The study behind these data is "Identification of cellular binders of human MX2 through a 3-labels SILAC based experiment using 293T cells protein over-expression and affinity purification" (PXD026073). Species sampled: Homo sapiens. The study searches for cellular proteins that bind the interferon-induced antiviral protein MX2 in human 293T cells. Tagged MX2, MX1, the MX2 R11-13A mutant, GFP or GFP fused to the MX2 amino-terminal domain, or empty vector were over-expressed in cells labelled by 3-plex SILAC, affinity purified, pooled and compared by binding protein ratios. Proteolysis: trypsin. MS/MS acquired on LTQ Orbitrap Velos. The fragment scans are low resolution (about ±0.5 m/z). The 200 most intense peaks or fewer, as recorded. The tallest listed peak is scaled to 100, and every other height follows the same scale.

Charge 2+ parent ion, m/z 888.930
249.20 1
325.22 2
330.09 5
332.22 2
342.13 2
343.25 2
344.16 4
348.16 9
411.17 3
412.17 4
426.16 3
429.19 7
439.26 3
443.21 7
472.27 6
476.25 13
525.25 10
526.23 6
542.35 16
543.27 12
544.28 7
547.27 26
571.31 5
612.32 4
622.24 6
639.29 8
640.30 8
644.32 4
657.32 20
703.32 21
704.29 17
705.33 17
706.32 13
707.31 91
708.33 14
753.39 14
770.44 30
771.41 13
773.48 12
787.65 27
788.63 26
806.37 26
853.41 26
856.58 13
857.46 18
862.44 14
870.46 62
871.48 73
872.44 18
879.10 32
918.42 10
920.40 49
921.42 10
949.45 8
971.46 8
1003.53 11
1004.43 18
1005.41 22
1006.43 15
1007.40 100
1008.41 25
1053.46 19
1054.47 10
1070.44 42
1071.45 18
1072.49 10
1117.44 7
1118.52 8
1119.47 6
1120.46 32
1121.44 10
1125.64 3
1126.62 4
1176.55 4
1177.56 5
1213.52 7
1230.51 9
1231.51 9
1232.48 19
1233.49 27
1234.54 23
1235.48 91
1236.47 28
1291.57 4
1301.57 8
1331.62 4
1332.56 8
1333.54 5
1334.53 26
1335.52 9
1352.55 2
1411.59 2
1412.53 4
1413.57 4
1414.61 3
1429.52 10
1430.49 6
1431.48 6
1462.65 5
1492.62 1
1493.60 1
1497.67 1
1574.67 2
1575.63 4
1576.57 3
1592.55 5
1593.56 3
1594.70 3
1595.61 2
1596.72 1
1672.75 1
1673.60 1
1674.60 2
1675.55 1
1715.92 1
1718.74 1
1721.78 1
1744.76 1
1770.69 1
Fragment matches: 348.16 -> y2 | 476.25 -> y3 | 547.27 -> y4 | 707.31 -> y5 | 806.37 -> y6 | 920.40 -> y7 | 1007.40 -> y8 | 1120.46 -> y9 | 1235.48 -> y10 | 1334.53 -> y11 | 1462.65 -> y12 | 443.21 -> b4 | 542.35 -> b5 | 657.32 -> b6 | 770.44 -> b7 | 857.46 -> b8 | 971.46 -> b9 | 1070.44 -> b10 | 1230.51 -> b11 | 1301.57 -> b12 | 1429.52 -> b13 | 330.09 -> y2-H2O | 426.16 -> b4-NH3 | 525.25 -> b5-NH3 | 639.29 -> b6-H2O | 640.30 -> b6-NH3 | 753.39 -> b7-NH3 | 1053.46 -> b10-NH3 | 1213.52 -> b11-NH3 | 1411.59 -> b13-H2O | 1412.53 -> b13-NH3 | 1574.67 -> b14-H2O | 1575.63 -> b14-NH3 | 708.33 -> y5 iso1 | 771.41 -> b7 iso1 | 921.42 -> y7 iso1 | 1008.41 -> y8 iso1 | 1054.47 -> b10-NH3 iso1 | 1071.45 -> b10 iso1 | 1121.44 -> y9 iso1 | 1236.47 -> y10 iso1 | 1335.52 -> y11 iso1 | 1413.57 -> b13-NH3 iso1 | 1430.49 -> b13 iso1 | 1576.57 -> b14-NH3 iso1
Candidate: ISNQVDLSNVC(cam)AQYR(+10)
How sure: 0.99
Competing matches: none in contention
PTMs: carbamidomethylation on C11 and a heavy SILAC label on R15 | Formula: C67[13C]6H119N19[15N]4O26S | Theoretical neutral mass: 1775.8500 Da | Matched intensity: 55% | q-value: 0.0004 | Precursor neutral mass: 1775.845 Da | Stretches of unproven order: I1-N3, Y14-R15